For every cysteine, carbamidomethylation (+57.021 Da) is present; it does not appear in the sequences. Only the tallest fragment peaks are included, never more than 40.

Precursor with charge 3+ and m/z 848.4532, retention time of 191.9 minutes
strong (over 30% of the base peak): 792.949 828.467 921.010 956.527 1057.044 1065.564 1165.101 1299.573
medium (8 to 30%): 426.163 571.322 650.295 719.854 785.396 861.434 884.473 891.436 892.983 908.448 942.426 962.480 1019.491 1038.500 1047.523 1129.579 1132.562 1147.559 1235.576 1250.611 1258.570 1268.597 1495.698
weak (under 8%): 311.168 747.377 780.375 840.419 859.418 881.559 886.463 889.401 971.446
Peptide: TLAQW(diox)AGQAPSAIFSRPVGAVEVR 0.40
Ions assigned: {"792.949": "y(15)^2", "828.467": "y(16)^2", "921.010": "y(18)^2", "942.426": "b(9)-NH3", "956.527": "y(19)^2", "1038.500": "b(10)-H2O", "1057.044": "y(20)-NH3^2", "1065.564": "y(20)^2", "1129.579": "y(21)^2", "1165.101": "y(22)^2"}

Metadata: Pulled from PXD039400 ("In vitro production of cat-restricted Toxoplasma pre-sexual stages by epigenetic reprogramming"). The study's record names Homo sapiens and Toxoplasma gondii RH. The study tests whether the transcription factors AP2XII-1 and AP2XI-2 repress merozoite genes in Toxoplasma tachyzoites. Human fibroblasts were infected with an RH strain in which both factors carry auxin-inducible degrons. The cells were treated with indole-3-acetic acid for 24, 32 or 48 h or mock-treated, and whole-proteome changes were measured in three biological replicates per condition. Sample details: strain: RH AP2XII-1 mAID / AP2XI-2 mAID; material: infected human foreskin fibroblast cells; genotype: AP2XII-1 and AP2XI-2 conditional double knockdown (auxin-inducible degron); treatment: indole-3-acetic acid (AP2 depletion); time: 48 h; medium: DMEM with 10% fetal bovine serum. The proteins were cleaved with trypsin. The instrument was Q Exactive HF.